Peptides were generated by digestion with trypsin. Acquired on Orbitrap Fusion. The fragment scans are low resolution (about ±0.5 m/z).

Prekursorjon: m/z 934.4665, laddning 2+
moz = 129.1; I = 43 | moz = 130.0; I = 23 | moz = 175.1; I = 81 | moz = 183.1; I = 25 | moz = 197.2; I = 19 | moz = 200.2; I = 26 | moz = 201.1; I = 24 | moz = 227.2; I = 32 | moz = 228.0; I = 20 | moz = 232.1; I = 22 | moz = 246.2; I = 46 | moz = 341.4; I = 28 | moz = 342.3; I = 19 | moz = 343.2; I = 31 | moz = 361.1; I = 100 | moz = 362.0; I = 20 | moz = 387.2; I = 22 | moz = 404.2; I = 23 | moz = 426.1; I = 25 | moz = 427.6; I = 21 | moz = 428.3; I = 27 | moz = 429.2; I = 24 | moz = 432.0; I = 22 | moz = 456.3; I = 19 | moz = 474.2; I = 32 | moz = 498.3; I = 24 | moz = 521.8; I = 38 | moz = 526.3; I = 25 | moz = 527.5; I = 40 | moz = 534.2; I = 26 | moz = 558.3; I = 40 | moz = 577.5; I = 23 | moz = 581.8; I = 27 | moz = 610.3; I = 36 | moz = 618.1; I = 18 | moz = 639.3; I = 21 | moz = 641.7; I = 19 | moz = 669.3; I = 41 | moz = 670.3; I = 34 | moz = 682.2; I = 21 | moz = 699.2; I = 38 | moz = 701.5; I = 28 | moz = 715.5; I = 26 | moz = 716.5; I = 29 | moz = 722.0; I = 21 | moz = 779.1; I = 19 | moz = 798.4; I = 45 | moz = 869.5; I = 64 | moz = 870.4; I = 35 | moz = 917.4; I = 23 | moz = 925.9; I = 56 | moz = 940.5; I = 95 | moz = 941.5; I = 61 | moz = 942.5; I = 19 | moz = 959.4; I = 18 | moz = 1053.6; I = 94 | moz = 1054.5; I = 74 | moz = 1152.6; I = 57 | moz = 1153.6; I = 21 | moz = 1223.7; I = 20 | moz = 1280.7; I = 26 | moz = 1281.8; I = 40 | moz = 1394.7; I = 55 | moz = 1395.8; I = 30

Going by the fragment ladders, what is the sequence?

Precursor (2+) at m/z 934.4665: neutral mass 1866.918 Da.

Reading the y ions from the C-terminus, with water plus a proton (19.018) as the start:
y1 175.1: +156.1 = R
y2 232.1: +57.0 = G
y4 404.2: +172.1 = possibly A + T, or D + G
y6 669.3: +265.1 = possibly H + K/Q
y7 798.4: +129.1 = E
y8 869.5: +71.1 = A
y9 940.5: +71.0 = A
y10 1053.6: +113.1 = L/I
y11 1152.6: +99.0 = V
y12 1223.7: +71.1 = A
y13 1280.7: +57.0 = G
y14 1394.7: +114.0 = N
How far from the last y ion to MH+? 473.2 = residues not identified by this step

b series, N-terminal end first, starting from the mass of a proton (1.007):
b? 246.2: +245.2 = possibly M + N
b? 361.1: +114.9 = D
b? 474.2: +113.1 = L/I
b? 716.5: +242.3 = possibly E + L/I, or K/Q + N

Reading, N- to C-terminus: <245.2>DLNGAVLAAE<265.1><172.1>GR (unresolved stretches are given as masses). Mass does not tell L from I, so L stands for either.

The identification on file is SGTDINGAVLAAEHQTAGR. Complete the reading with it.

Gap 245.2 -> SGT (245.101)
Gap 265.1 -> HQ (265.117)
Gap 172.1 -> TA (172.085)
The peptide's calculated mass is 1866.918 Da.

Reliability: 0.99
Peak assignments:
y(1)+: 175.1
y(2)+: 232.1
y(4)+: 404.2
y(6)+: 669.3
y(7)+: 798.4
y(8)+: 869.5
y(9)+: 940.5
y(10)+: 1053.6
y(10)++: 527.5
y(11)+: 1152.6
y(12)+: 1223.7
y(13)+: 1280.7
y(14)+: 1394.7
b(3)+: 246.2
b(4)+: 361.1
b(5)+: 474.2
b(8)+: 716.5
y(4)-NH3+: 387.2
b(4)-H2O+: 343.2
b(5)-H2O+: 456.3
b(8)-NH3+: 699.2
b(4)+ iso1: 362.0
y(8)+ iso1: 870.4
y(9)+ iso1: 941.5
y(10)+ iso1: 1054.5
y(11)+ iso1: 1153.6
y(14)+ iso1: 1395.8